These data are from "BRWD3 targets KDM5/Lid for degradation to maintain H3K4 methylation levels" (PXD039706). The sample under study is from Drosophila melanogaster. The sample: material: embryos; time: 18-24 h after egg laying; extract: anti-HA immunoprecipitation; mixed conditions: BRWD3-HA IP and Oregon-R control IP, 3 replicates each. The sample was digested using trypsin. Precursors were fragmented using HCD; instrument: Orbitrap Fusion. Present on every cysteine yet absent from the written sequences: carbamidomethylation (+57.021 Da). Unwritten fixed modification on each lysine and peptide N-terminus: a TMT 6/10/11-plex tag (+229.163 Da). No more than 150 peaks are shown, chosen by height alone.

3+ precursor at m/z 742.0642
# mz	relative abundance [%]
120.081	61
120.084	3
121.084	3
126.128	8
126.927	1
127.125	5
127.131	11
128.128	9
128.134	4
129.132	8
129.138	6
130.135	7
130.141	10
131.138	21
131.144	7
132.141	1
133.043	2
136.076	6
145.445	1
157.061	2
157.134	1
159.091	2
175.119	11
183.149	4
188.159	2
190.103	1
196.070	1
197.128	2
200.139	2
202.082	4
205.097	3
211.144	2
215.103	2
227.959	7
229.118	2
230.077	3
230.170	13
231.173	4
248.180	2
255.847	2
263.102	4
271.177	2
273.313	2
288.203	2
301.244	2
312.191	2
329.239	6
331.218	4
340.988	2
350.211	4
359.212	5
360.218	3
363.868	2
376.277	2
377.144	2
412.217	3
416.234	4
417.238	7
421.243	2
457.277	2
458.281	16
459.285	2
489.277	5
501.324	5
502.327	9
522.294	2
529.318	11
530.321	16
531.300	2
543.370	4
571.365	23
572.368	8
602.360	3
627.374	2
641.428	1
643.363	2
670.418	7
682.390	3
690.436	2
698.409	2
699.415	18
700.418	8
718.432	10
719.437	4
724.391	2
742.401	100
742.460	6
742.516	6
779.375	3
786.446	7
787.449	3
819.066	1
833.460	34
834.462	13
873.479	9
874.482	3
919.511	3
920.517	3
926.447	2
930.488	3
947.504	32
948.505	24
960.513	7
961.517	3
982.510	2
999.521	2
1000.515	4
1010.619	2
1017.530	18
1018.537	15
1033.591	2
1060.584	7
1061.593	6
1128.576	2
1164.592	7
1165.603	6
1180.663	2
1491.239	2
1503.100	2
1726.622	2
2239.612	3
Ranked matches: {"VEIFDNLFGSSSPISNIR": "99%"}
Modified residues: only the fixed ones; Elemental formula: C97[13C]4H159N24[15N]O31; Calculated monoisotopic mass: 2223.1738 Da; Explained intensity: 66%; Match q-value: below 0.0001; Precursor neutral mass: 2223.171 Da
Annotation:
* 175.119 = y1 +R
* 288.203 = y2 +I
* 489.277 = y4 +SN
* 602.360 = y5 +I
* 699.415 = y6 +P
* 350.211 = y6++
* 786.446 = y7 +S
* 873.479 = y8 +S
* 960.513 = y9 +S
* 1017.530 = y10 +G
* 1164.592 = y11 +F
* 329.239 = b1 +V
* 458.281 = b2 +E
* 571.365 = b3 +I
* 718.432 = b4 +F
* 833.460 = b5 +D
* 947.504 = b6 +N
* 1060.584 = b7 +L
* 271.177 = y2-NH3
* 682.390 = y6-NH3
* 999.521 = y10-H2O
* 301.244 = a1
* 543.370 = a3
* 690.436 = a4
* 919.511 = a6
* 183.149 = internal PI-CO
* 202.082 = internal SN
* 205.097 = internal FG
* 211.144 = internal PI
* 230.077 = internal DN
* 263.102 = internal FD
* 377.144 = internal FDN
* 412.217 = internal PISN
* 120.081 = imm. F
* 230.170 = whole tag
* 126.128 = reporter ion
* 127.125 = reporter ion
* 127.131 = reporter ion
* 128.128 = reporter ion
* 128.134 = reporter ion
* 129.132 = reporter ion
* 129.138 = reporter ion
* 130.135 = reporter ion
* 130.141 = reporter ion
* 131.138 = reporter ion
* 131.144 = reporter ion
* 121.084 = imm. F M+1
* 132.141 = reporter ion M+1
* 231.173 = whole tag M+1
* 459.285 = b2 M+1
* 572.368 = b3 M+1
* 700.418 = y6 M+1
* 719.437 = b4 M+1
* 787.449 = y7 M+1
* 834.462 = b5 M+1
* 874.482 = y8 M+1
* 920.517 = a6 M+1
* 948.505 = b6 M+1
* 961.517 = y9 M+1
* 1018.537 = y10 M+1
* 1061.593 = b7 M+1
* 1165.603 = y11 M+1